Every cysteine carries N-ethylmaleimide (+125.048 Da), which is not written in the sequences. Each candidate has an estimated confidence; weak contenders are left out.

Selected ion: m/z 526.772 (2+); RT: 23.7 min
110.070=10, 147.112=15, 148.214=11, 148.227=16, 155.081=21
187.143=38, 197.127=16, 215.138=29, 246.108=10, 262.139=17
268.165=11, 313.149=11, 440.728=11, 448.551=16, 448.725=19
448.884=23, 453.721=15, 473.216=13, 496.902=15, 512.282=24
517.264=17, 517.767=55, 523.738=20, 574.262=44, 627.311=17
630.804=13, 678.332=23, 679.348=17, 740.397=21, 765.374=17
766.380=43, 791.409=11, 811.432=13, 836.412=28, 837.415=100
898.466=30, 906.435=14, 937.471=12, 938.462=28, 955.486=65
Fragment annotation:
147.112 y1 +K
262.139 y2 +D
512.282 y4 +HL
627.311 y5 +D
740.397 y6 +I
811.432 y7 +A
898.466 y8 +S
955.486 y9 +G
155.081 b2 +PG
313.149 b4 +SA
678.332 b7 +IDH
791.409 b8 +L
906.435 b9 +D
453.721 b9^2+
440.728 y8-H2O^2+
937.471 y9-H2O
938.462 y9-NH3
517.767 p-H2O^2+
110.070 imm(H)
Plausible peptides:
* PGSAIDHLDK (99%)
Modifications: none; Formula: C45H73N13O16; Theoretical neutral mass: 1051.5298 Da; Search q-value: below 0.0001; Measured neutral mass: 1051.529 Da; Order not shown by the fragments: none

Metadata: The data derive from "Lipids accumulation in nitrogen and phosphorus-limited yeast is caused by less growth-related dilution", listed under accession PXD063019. The study covers Yarrowia lipolytica and Rhodotorula toruloides. Recorded for this sample: strain: IFO0880; material: cells; method: label-free data-dependent acquisition, Orbitrap Fusion Lumos. Proteolysis: trypsin. Which fragmentation method? HCD.